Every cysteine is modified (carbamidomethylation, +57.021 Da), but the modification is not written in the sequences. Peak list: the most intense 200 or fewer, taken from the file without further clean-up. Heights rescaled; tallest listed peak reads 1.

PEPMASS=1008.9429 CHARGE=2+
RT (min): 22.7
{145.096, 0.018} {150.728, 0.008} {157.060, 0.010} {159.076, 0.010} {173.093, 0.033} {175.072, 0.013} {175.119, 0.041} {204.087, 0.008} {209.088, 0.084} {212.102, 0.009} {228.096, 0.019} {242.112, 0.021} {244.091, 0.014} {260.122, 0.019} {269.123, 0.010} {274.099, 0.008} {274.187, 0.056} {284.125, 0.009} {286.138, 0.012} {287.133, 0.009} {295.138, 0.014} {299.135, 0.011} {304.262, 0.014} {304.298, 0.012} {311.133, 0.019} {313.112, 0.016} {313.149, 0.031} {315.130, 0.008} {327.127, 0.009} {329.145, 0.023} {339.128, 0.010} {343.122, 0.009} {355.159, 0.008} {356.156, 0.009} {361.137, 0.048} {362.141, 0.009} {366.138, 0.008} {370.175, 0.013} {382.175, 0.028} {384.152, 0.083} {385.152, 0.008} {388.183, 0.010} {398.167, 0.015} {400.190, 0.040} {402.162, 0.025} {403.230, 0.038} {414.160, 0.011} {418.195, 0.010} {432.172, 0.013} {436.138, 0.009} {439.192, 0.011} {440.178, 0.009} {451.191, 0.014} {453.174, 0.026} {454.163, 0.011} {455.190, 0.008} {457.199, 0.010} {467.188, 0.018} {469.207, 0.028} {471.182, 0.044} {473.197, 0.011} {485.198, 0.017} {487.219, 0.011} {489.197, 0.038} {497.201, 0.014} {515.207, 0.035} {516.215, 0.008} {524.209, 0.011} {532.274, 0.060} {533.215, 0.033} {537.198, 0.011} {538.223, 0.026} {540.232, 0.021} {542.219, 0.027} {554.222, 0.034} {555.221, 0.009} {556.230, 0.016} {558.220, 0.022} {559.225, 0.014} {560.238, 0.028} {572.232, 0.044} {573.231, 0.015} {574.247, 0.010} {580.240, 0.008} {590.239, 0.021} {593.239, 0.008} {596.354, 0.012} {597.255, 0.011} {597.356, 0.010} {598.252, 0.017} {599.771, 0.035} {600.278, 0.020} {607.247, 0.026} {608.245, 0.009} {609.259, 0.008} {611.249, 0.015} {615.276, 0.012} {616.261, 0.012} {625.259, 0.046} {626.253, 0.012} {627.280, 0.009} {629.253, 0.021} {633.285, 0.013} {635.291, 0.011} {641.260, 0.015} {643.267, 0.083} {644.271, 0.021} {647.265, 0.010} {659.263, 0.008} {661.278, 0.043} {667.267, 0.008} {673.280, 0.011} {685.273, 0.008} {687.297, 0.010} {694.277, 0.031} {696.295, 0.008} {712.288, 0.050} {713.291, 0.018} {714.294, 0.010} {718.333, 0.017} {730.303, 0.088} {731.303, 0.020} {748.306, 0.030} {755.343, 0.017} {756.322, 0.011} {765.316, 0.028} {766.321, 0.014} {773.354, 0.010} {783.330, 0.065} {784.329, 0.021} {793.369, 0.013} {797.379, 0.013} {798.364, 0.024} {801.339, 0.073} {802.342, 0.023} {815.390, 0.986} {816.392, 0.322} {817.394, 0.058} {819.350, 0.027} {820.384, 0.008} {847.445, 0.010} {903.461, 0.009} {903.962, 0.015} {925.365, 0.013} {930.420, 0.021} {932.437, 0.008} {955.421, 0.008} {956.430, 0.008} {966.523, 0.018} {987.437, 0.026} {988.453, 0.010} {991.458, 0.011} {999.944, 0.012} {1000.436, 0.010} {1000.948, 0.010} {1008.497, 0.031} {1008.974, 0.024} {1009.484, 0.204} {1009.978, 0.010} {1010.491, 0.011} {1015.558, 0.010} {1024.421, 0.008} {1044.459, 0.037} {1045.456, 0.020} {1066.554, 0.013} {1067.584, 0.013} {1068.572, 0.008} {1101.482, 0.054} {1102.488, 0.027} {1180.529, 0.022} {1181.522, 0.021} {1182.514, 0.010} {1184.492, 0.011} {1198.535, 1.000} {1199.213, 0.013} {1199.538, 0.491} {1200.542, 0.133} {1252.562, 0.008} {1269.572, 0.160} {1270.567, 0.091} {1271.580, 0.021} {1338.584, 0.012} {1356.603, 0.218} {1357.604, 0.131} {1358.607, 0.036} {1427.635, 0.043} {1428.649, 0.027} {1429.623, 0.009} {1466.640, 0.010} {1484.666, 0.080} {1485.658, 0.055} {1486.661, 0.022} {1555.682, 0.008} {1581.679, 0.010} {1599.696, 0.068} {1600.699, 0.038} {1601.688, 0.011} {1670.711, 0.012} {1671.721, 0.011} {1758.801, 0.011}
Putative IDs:
#1 TASSADGASAPGGGDPGEEEVR [very strong, 99%]
Modified residues: none
Formula: C79H125N25O37
Mass error: +2.2 ppm
Intensity explained: 73%
Source protein: Myosin F (TGGT1_278870, S7UZI5)
Location: 2-23
Observed mass: 2015.871 Da
Residues the ladder does not order: T1-A2, G17-E18
Peak assignments: 145.096 is a2, 157.060 is int(SS-18), 159.076 is int(AS), 173.093 is b2, 175.072 is int(SS), 175.119 is y1, 212.102 is int(PGG), 242.112 is b3-18, 244.091 is int(ADG), 260.122 is b3, 269.123 is int(PGGG), 274.187 is y2, 284.125 is int(PGE), 287.133 is int(GASA), 313.149 is int(SAPG), 315.130 is int(ADGA), 327.127 is int(GGDP), 329.145 is b4-18, 361.137 is int(SSAD), 362.141 is int(SSAD)+i, 384.152 is int(PGGGD), 385.152 is int(PGGGD)+i, 403.230 is y3, 418.195 is b5, 515.207 is b6-18, 516.215 is b6-18+i, 532.274 is y4, 533.215 is b6, 572.232 is b7-18, 573.231 is b7-18+i, 590.239 is b7, 599.771 is y12(2+), 600.278 is y12(2+)+i, 633.285 is a8, 635.291 is y13(2+), 643.267 is b8-18, 644.271 is b8-18+i, 661.278 is b8, 718.333 is y6, 730.303 is b9-18, 731.303 is b9-18+i, 748.306 is b9, 797.379 is y7-18, 798.364 is y7-17, 801.339 is b10-18, 802.342 is b10-18+i, 815.390 is y7, 816.392 is y7+i, 817.394 is y7+2i, 819.350 is b10, 930.420 is y8, 955.421 is b12-18, 956.430 is b12-18+i, 987.437 is y9, 999.944 is precursor-18(2+), 1044.459 is y10, 1045.456 is y10+i, 1101.482 is y11, 1102.488 is y11+i, 1180.529 is y12-18, 1181.522 is y12-18+i, 1184.492 is b15-18, 1198.535 is y12, 1199.538 is y12+i, 1200.542 is y12+2i, 1269.572 is y13, 1270.567 is y13+i, 1271.580 is y13+2i, 1338.584 is y14-18, 1356.603 is y14, 1357.604 is y14+i, 1358.607 is y14+2i, 1427.635 is y15, 1428.649 is y15+i, 1466.640 is y16-18, 1484.666 is y16, 1485.658 is y16+i, 1486.661 is y16+2i, 1581.679 is y17-18, 1599.696 is y17, 1600.699 is y17+i, 1601.688 is y17+2i, 1670.711 is y18, 1671.721 is y18+i

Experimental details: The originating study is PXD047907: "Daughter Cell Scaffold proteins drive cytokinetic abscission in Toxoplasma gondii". The analysed material came from Toxoplasma gondii GT1. Sample conditions: material: tachyzoites. The protein sample was treated with trypsin for digestion. What were the spectra measured on? Q Exactive.